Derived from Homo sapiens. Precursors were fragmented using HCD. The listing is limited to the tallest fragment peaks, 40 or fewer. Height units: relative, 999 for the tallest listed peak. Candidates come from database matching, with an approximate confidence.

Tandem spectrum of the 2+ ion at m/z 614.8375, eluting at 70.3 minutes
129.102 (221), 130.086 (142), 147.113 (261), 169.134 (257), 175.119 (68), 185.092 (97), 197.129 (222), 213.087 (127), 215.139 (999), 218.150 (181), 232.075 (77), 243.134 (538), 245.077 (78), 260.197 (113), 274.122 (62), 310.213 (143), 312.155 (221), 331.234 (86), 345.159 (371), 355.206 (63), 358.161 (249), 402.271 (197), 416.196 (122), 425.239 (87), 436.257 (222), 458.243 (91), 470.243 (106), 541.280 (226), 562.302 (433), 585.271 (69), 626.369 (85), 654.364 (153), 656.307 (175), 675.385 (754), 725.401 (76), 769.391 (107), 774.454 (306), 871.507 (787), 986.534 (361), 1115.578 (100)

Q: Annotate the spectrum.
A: 215.139 a2, 871.507 y8, 675.385 y6, 243.134 b2, 562.302 y5, 345.159 internal LC[Carbamidomethyl]A, 986.534 y9, 774.454 y7, 147.113 y1, 169.134 internal PV-CO, 358.161 b3, 541.280 internal PVLC[Carbamidomethyl]A, 436.257 y8(2+), 197.129 internal PV, 129.102 y1-H2O, 312.155 internal DPV, 402.271 y4, 218.150 y2, 654.364 internal PVLC[Carbamidomethyl]AL, 310.213 internal PVL, 130.086 y1-NH3, 213.087 internal DP, 416.196 internal C[Carbamidomethyl]ALA, 470.243 internal PVLC[Carbamidomethyl], 1115.578 y10, 185.092 internal DP-CO, 458.243 internal LC[Carbamidomethyl]AL, 425.239 internal DPVL, 331.234 y3, 245.077 internal ED, 232.075 internal C[Carbamidomethyl]A, 274.122 internal LC[Carbamidomethyl]

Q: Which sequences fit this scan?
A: LEDPVLC[Carbamidomethyl]ALAK [very high, 99%]

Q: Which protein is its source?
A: Aldo-keto reductase family 1 member C1 (AKR1C1, Q04828), residues 236 to 246; it is shared, with other genes numbering 3.

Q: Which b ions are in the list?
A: b2 and b3.

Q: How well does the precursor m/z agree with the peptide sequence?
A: With a calculated m/z of 614.8339, the error comes to +5.8 ppm.

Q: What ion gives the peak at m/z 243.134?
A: The ion b2 accounts for m/z 243.134: the first 2 residues (LE), charge 1+.